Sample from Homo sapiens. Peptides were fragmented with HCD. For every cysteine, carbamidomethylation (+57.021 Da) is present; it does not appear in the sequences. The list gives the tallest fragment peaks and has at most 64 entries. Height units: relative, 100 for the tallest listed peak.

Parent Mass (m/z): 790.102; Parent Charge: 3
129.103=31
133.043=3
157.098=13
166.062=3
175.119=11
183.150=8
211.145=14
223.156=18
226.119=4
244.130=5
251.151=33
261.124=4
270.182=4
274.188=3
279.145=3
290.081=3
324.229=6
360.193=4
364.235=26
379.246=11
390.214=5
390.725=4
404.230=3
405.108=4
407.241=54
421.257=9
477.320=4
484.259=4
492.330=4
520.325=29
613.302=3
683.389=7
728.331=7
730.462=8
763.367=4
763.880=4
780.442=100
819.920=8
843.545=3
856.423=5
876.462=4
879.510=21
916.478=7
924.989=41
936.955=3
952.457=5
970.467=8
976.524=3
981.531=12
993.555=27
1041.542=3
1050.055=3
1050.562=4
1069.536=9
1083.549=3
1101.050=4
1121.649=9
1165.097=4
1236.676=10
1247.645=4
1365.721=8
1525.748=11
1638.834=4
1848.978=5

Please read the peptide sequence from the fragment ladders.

Neutral mass 2367.284 Da (precursor m/z 790.102, 3+).

y series, reading in from the C-terminus, initial value water plus a proton (19.018):
y1 175.119: +156.101 = R
y2 274.188: +99.069 = V
y3 421.257: +147.069 = F
y5 683.389: +262.132 = a gap, perhaps V + Y
y6 780.442: +97.053 = P
y7 879.510: +99.068 = V
y8 993.555: +114.045 = N
y9 1121.649: +128.094 = K
y10 1236.676: +115.027 = D
y11 1365.721: +129.045 = E
y12 1525.748: +160.027 = C(+57.02)
y13 1638.834: +113.086 = L/I
From the last y ion to the whole peptide (MH+): 729.46 = an unresolved gap

Take a proton (1.007) as the start and read the b series from the N-terminus:
b? 157.098: +156.091 = a gap, perhaps R, or G + V
b? 270.182: +113.084 = L/I
b? 407.241: +137.059 = H
b? 520.325: +113.084 = L/I
b? 730.462: +210.137 = a gap, perhaps L/I + P
b? 843.545: +113.083 = L/I
b? 1247.645: +404.100 = an unresolved gap
b? 1848.978: +601.333 = an unresolved gap

Given the precursor mass, the b ion at 1848.978 and the y ion at 683.389 break bonds that are 163.07 apart: Y
Given the precursor mass, the b ion at 1848.978 and the y ion at 421.257 break bonds that are 99.06 apart: V

Reading, N- to C-terminus: [156.091]LHL[210.137]LCEDKNVPYVFVR (unresolved stretches are given as masses). Read L as L or I.

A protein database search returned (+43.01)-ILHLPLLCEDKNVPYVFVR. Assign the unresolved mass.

156.091 Da is (+43.01)-I, whose residues add up to 156.090.
210.137 Da is PL, whose residues add up to 210.137.
Its calculated mass is 2367.277 Da, and the precursor gives 2367.284.

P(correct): 0.99
Fragment assignments: y1 +R = 175.119, y2 +V = 274.188, y3 +F = 421.257, y5 +YV = 683.389, y6 +P = 780.442, y6++ = 390.725, y7 +V = 879.510, y8 +N = 993.555, y9 +K = 1121.649, y10 +D = 1236.676, y11 +E = 1365.721, y12 +C = 1525.748, y13 +L = 1638.834, y13++ = 819.920, y14++ +L = 876.462, y16++ +LP = 981.531, y17++ +H = 1050.055, b1 +(+43.01)-I = 157.098, b2 +L = 270.182, b3 +H = 407.241, b4 +L = 520.325, b6 +PL = 730.462, b7 +L = 843.545, b10 +CED = 1247.645, b15 = 1848.978, b15++ = 924.989, y3-NH3 = 404.230, y8-NH3 = 976.524, y17-NH3++ = 1041.542, b15-NH3++ = 916.478, a1 = 129.103, a3 = 379.246, a4 = 492.330, LP-CO internal = 183.150, LP internal = 211.145, LH-CO internal = 223.156, DK internal = 244.130, LH internal = 251.151, PY internal = 261.124, CE internal = 290.081, LPL internal = 324.229, VPY internal = 360.193, LHL internal = 364.235, CED internal = 405.108, PLLC internal = 484.259, PLLCE internal = 613.302, PLLCED internal = 728.331, C(cam) immonium = 133.043, y17++ M+1 = 1050.562